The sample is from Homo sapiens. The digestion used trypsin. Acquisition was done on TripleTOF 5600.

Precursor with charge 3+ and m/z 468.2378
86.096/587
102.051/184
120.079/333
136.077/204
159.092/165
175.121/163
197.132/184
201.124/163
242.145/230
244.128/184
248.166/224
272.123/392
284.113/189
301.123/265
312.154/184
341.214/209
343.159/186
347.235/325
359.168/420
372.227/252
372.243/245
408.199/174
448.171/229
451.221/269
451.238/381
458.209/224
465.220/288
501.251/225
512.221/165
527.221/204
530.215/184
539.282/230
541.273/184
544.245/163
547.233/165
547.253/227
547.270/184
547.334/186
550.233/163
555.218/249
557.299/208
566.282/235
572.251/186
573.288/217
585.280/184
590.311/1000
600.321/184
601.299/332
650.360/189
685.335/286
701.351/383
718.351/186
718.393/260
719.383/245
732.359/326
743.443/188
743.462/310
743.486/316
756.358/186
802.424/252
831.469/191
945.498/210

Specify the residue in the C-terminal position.
Lysine, written K.

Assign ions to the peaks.
y5 590.311, imm(L/I) 86.096, b3 272.123, y6-NH3 701.351, y3 347.235, b6 685.335, b5-NH3 555.218, y9++ 566.282, y2 248.166, b4 458.209, y5-NH3 573.288, y8 945.498, y9-H2O++ 557.299, y7 831.469, b5 572.251, a3 244.128, imm(W) 159.092

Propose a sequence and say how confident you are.
DGVWNLQNEVTK (very strong, 98%)

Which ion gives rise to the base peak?
The peak at m/z 590.311 is assigned to y5, which represents the last 5 residues (NEVTK), charge 1+.